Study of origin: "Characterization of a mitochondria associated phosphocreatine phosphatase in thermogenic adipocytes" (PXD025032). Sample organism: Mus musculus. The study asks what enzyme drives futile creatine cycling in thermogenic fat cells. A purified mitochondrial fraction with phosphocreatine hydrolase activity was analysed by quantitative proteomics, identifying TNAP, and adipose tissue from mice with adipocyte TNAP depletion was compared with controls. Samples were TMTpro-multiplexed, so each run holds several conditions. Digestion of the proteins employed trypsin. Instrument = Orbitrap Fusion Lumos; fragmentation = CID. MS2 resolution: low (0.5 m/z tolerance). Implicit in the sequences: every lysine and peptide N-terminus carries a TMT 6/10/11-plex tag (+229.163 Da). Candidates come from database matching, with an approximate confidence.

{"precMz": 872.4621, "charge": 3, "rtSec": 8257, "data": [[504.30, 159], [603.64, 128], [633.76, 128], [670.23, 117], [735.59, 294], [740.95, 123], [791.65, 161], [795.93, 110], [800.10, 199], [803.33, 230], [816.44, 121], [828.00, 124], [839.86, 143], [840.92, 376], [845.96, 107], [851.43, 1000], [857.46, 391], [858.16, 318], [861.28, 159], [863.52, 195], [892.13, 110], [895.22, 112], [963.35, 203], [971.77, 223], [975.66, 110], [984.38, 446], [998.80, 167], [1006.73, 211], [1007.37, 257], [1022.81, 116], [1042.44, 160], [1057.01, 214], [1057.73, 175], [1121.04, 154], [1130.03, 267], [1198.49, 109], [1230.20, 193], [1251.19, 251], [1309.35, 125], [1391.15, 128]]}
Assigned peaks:
504.30 → y2
603.64 → y3
803.33 → y5
735.59 → b12++
800.10 → b13++
857.46 → b14++
971.77 → b16++
1007.37 → b17++
1121.04 → b19++
1057.01 → b18++ or y17-H2O++
Peptide: AIALANSDSM[+15.9949]HIEDVEAVQK
Chance of being right: 90%
Alternative assignments: n/a
Theoretical neutral mass: 2614.3678 Da
Explained intensity: 27%
Backbone bonds with an ion: 8 of 19
Organism: Mus musculus
Observed mass: 2614.364 Da
Stretches of unproven order: A1-I12